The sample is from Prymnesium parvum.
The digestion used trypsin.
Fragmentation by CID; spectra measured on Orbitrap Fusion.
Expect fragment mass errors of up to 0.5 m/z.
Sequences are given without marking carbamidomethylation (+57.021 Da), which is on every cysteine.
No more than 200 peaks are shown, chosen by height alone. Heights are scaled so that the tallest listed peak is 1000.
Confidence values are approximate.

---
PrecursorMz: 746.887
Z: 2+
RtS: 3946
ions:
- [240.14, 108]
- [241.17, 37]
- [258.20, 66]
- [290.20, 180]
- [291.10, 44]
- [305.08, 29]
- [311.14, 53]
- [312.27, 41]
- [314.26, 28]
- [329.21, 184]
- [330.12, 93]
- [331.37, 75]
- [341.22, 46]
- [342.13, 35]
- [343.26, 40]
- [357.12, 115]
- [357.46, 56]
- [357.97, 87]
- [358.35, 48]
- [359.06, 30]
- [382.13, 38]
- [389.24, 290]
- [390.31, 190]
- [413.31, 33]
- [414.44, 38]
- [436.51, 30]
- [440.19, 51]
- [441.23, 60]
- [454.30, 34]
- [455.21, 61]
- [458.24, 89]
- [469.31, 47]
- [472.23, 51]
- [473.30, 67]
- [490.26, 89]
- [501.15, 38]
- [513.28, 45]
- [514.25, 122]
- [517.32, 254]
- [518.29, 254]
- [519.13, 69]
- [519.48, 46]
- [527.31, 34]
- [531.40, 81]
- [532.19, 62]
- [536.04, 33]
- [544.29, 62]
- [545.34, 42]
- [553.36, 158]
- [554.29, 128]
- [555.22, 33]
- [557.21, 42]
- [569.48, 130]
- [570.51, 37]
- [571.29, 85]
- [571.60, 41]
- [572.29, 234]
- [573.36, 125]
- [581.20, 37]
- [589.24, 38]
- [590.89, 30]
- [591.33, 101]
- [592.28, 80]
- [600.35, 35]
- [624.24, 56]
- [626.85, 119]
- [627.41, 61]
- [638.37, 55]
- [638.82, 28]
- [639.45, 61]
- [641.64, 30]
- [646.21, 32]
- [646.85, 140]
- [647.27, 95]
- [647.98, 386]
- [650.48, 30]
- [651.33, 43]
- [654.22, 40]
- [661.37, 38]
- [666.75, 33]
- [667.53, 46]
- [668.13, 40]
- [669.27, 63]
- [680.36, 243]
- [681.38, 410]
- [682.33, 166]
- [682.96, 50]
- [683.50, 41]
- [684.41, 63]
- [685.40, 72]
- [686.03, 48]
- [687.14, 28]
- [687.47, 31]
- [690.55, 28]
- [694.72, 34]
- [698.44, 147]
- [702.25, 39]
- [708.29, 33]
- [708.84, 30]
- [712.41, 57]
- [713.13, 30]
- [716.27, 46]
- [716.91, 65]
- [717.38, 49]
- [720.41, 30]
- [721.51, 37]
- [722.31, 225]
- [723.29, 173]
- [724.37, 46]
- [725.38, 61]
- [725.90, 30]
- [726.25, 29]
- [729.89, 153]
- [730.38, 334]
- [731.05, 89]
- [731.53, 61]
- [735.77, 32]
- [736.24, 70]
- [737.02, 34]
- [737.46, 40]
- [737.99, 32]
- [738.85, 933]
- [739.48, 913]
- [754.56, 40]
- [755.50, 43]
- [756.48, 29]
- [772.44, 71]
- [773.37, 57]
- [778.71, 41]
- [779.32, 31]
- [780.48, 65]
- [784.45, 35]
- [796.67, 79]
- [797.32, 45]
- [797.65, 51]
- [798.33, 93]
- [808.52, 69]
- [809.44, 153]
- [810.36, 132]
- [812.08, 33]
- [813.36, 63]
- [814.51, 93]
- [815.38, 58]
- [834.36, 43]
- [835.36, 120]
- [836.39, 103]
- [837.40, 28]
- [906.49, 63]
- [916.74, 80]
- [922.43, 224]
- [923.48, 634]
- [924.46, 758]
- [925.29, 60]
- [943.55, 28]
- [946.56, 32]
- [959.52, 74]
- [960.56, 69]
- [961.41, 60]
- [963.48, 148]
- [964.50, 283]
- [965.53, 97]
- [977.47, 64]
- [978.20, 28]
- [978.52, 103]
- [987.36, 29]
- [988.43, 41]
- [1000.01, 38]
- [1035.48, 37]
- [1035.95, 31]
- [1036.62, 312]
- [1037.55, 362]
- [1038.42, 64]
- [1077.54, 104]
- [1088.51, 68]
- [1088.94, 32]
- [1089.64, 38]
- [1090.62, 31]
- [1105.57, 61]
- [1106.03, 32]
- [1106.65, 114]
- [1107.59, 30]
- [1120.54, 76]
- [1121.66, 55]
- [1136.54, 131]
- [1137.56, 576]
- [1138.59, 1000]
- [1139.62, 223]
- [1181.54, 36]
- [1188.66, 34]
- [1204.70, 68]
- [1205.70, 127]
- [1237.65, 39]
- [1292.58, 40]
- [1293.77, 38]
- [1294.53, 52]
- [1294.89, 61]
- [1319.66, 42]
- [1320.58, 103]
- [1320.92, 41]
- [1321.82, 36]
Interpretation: VTGVTLNQYQVDR (near certain, 99%)
Chemical formula: C64H105N19O22 | Calculated monoisotopic mass: 1491.7682 Da | Explained intensity: 18% | Bond coverage: 10 of 12 | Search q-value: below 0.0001 | Protein: Methyltransferase (AB1Y20_017901, A0AB34JLY3) | Precursor neutral mass: 1491.759 Da
Fragment annotation: y2 = 290.20, y3 = 389.24, y4 = 517.32, y5 = 680.36, y6 = 808.52, y7 = 922.43, y8²⁺ = 518.29, y9 = 1136.54, y11²⁺ = 646.85, b3 = 258.20, b4 = 357.12, b5 = 458.24, b6 = 571.29, b7 = 685.40, b3-H2O = 240.14, b6-H2O = 553.36, b9-NH3 = 959.52, a4 = 329.21, prec-NH3²⁺ = 738.85